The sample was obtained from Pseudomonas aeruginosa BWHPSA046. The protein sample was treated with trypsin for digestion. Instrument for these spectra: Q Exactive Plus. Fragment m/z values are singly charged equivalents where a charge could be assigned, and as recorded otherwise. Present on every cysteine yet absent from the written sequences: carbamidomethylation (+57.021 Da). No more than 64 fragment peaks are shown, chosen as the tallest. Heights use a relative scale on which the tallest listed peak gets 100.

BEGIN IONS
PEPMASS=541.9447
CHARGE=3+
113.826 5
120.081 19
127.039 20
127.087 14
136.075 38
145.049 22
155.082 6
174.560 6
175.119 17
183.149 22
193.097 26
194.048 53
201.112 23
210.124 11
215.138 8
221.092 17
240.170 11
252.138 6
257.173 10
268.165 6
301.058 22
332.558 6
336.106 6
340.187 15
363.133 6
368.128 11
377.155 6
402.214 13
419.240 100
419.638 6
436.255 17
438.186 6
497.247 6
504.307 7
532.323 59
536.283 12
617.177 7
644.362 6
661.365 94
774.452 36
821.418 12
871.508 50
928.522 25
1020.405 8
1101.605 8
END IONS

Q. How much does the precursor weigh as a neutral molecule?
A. From (m/z − 1.00728) × 3 we get 1622.812 Da.

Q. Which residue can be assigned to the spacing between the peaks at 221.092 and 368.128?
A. Delta = 147.036; match: methionine (M) with oxidation (residue mass 147.035).

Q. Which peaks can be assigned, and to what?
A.
175.119,y1 +R
419.240,y3 +PF
210.124,y3(2+)
532.323,y4 +I
661.365,y5 +E
774.452,y6 +I
871.508,y7 +P
436.255,y7(2+)
928.522,y8 +G
221.092,b2 +GY
368.128,b3 +M(ox)
402.214,y3-NH3
193.097,a2
127.087,int GP-CO
155.082,int GP
268.165,int LGP
340.187,int PIE
363.133,int M(ox)SQ
120.081,Imm-F
136.075,Imm-Y

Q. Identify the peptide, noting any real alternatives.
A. GYM(ox)SQLGPIEIPFR, confident

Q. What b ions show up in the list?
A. b2 and b3.

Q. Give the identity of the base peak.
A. The ion at m/z 419.240 is y3, corresponding to the last 3 residues (PFR), charge 1+.

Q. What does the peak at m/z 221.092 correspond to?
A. The m/z 221.092 peak is b2, meaning the first 2 residues (GY), charge 1+.

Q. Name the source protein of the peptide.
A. Chorismate synthase (aroC, Q9I344), residues 154 to 167.